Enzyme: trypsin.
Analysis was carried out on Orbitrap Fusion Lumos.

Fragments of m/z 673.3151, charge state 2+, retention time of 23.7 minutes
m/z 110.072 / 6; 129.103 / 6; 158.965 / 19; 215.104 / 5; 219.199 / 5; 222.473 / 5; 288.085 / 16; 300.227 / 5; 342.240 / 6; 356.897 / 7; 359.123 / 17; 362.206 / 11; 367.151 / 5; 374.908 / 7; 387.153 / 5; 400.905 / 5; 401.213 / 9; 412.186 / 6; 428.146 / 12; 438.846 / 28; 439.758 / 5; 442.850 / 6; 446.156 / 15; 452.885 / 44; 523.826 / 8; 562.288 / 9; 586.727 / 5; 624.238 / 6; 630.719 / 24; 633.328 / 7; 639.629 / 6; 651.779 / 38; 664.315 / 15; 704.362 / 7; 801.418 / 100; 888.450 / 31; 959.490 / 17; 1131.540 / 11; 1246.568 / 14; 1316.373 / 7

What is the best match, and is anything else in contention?
VN[+0.9840]GDASPAAAESGAK (99%)

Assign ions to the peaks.
* 129.103 = y1-H2O
* 215.104 = b2
* 288.085 = int. N[+0.9840]GD
* 359.123 = int. N[+0.9840]GDA
* 362.206 = y4
* 387.153 = b4
* 401.213 = y9^2+
* 562.288 = y6
* 633.328 = y7
* 664.315 = p-H2O^2+
* 704.362 = y8
* 801.418 = y9
* 888.450 = y10
* 959.490 = y11
* 1131.540 = y13
* 1246.568 = y14

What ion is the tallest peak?
The peak at m/z 801.418 is y9: the last 9 residues (PAAAESGAK), charge 1+.

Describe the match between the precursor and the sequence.
The calculated m/z is 673.3151, so the error is -0.1 ppm.